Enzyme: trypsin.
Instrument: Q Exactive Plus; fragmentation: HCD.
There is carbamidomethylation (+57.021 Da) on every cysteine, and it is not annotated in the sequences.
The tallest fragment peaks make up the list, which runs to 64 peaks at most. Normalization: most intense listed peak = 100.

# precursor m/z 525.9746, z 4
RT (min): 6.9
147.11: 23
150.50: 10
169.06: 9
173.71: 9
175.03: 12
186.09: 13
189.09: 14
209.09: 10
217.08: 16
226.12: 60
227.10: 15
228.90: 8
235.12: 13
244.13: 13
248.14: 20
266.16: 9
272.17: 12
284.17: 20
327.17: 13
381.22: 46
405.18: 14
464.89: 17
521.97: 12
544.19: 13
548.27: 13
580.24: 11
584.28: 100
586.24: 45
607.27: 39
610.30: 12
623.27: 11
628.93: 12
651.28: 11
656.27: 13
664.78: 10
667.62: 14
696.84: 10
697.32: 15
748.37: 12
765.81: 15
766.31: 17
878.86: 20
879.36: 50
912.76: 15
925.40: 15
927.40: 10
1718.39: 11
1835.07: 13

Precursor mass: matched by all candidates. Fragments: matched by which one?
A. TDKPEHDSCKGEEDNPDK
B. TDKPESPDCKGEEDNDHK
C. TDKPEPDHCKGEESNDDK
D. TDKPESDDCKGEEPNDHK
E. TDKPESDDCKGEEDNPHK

E, sequence TDKPESDDCKGEEDNPHK. Match counts for b and y ions: 6 for A, 7 for B, 7 for C, 12 for D and 14 for E.

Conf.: near certain, 99%
Identified fragments:
147.11	y1
189.09	a2
209.09	int PE-H2O
217.08	b2
227.10	int PE
235.12	int PH
244.13	int DK
248.14	y4++
266.16	y2-H2O
284.17	y2
327.17	b3-H2O
381.22	y3
405.18	y10+++
544.19	int PESDD
586.24	y15+++
607.27	y10++
610.30	y5
628.93	y16+++
656.27	y11-NH3++
664.78	y11++
765.81	y13++
766.31	y13++ isotope
878.86	y15++
925.40	y8